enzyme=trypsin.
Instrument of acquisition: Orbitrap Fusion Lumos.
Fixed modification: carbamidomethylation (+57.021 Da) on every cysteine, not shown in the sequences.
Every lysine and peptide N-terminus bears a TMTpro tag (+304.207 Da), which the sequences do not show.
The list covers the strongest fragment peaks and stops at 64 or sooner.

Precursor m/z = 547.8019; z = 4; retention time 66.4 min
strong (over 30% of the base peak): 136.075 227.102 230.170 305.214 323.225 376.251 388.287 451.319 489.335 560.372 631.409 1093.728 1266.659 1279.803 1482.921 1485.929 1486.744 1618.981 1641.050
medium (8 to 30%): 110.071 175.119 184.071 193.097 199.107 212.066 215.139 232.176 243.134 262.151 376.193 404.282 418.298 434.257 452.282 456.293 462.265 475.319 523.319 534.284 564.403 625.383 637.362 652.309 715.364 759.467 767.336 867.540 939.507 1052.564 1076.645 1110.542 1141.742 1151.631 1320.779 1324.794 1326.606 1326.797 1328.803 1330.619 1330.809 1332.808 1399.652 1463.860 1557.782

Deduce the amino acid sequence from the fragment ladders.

The precursor ion (m/z 547.8019, charge 4+) has a neutral mass of 2187.178 Da.

Beginning at water plus a proton (19.018), read the y ions from the C-terminus:
y1 175.119: +156.101 = R
y2 262.151: +87.032 = S
y3 376.193: +114.042 = N
y(n) 1052.564: +676.371 = residues not identified by this step
y(n) 1151.631: +99.067 = V
y(n) 1266.659: +115.028 = D
y(n) 1486.744: +220.085 = a gap that could be G + Y
y(n) 1557.782: +71.038 = A
MH+ - last y ion: 630.40 = residues not identified by this step

The b ions, taken from the N-terminus, build up from a proton (1.007):
b1 376.251: +375.244 = A with the terminal +304.21
b2 489.335: +113.084 = L/I
b3 560.372: +71.037 = A
b4 631.409: +71.037 = A
b(n) 759.467: +128.058 = a gap that could be Q, or A + G

From b 759.467, y 1486.744 and the neutral mass: 57.02 = G
From b 759.467, y 1266.659 and the neutral mass: 163.07 = Y

That gives ALAAAGYDV[gap 676.371]NSR; these steps do not settle the rest. Each L may be isoleucine.

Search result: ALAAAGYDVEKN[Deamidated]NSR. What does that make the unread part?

- EK[TMTpro]N[Deamidated]: calculated 676.372, observed 676.371
Calculated mass 2187.178 Da; observed 2187.178 Da.

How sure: high
Not ruled out: ALAAAGYDVEKNN[Deamidated]SR, very low
Peak labels for the leading candidate: 136.075 [imm. Y]; 175.119 [y_1]; 262.151 [y_2]; 305.214 [intact tag]; 376.193 [y_3]; 376.251 [b_1]; 462.265 [y_5²⁺]; 489.335 [b_2]; 560.372 [b_3]; 631.409 [b_4]; 715.364 [y_9²⁺]; 759.467 [b_6]; 1052.564 [y_6]; 1151.631 [y_7]; 1266.659 [y_8]; 1486.744 [y_10]; 1557.782 [y_11]